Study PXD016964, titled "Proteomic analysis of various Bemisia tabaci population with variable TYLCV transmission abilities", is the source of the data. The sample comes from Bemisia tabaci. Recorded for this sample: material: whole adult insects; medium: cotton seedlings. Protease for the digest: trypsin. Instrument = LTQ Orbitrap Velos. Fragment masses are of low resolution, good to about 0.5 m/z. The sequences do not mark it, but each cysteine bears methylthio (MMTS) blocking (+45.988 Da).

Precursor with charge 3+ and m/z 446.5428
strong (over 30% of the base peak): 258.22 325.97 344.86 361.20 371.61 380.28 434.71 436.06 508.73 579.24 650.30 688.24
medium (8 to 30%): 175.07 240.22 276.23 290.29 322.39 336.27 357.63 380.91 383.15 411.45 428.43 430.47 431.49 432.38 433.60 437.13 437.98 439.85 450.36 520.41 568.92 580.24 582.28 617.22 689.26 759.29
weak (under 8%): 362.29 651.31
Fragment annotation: 175.07 (y1 +R) | 450.36 (y3 +QF) | 579.24 (y4 +E) | 290.29 (y4++) | 650.30 (y5 +A) | 361.20 (y6++ +A) | 617.22 (b6) | 688.24 (b7 +A) | 344.86 (b7++) | 759.29 (b8 +A) | 380.28 (b8++) | 508.73 (b10++ +EQ) | 582.28 (b11++ +F) | 580.24 (y4 M+1) | 651.31 (y5 M+1) | 689.26 (b7 M+1)
Match: NKGSDDAAEQFR (99%)
Modified residues: none; Elemental formula: C54H84N18O22; Theoretical neutral mass: 1336.6008 Da; Share of listed intensity explained: 52%; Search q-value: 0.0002; From protein: J domain-containing protein (BEMITA_LOCUS5059, A0A9P0A406); Protein positions: 61-72; Measured neutral mass: 1336.607 Da; Residues the ladder does not order: N1-D6